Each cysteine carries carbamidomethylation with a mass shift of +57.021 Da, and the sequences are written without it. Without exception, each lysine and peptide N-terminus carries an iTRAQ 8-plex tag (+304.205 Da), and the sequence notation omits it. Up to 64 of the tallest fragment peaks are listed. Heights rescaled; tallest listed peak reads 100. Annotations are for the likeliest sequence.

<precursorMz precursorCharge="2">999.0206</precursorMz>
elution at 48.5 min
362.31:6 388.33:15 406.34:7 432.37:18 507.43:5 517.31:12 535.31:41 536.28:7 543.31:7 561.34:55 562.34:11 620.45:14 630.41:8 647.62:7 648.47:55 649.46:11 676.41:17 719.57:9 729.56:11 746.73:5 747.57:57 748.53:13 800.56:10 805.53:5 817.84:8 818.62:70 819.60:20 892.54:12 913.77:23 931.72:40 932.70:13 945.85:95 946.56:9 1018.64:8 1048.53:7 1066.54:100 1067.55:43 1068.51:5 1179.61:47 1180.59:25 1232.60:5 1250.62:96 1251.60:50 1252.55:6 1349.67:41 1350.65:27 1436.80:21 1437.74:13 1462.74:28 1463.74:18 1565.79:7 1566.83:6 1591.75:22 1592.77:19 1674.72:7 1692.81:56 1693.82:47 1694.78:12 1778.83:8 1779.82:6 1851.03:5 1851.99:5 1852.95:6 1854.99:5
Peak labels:
1066.54,y10
1250.62,y12
818.62,b5
747.57,b4
648.47,b3
561.34,y5
1251.60,y12 iso1
1179.61,y11
1067.55,y10 iso1
1349.67,y13
535.31,b2
931.72,b6
1462.74,y14
1350.65,y13 iso1
1180.59,y11 iso1
913.77,b6-H2O
1591.75,y15
1436.80,b11
819.60,b5 iso1
1592.77,y15 iso1
1463.74,y14 iso1
432.37,y4
676.41,y6
620.45,a3
932.70,b6 iso1
748.53,b4 iso1
1437.74,b11 iso1
892.54,y8
517.31,b2-H2O
562.34,y5 iso1
649.46,b3 iso1
729.56,b4-H2O
800.56,b5-H2O
719.57,a4
630.41,b3-H2O
1018.64,b7
536.28,b2 iso1
1565.79,b12
543.31,y5-H2O
406.34,b1
1048.53,y10-H2O
1566.83,b12 iso1
507.43,a2
1232.60,y12-H2O
805.53,y7
Call: TELVAISSSEDEGSLR
Estimated probability: 99%
PTMs: only the fixed ones | Chemical formula: C76[13C]7H141N22[15N]O33 | Theoretical neutral mass: 1996.0267 Da | Precursor error: -0.0 ppm | Matched intensity: 78% | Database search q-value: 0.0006 | Protein: Microtubule-actin cross-linking factor 1 (Macf1, D3ZHV2) | Location: 572-587 | Neutral mass: 1996.027 Da | Residues whose order the peaks leave open: G13-R16

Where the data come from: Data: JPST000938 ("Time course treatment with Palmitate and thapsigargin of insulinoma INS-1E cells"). Sampled organism(s): Rattus rattus. The digestion used trypsin. Recorded with CID fragmentation (instrument: LTQ Orbitrap Velos). Expect fragment mass errors of up to 0.5 m/z.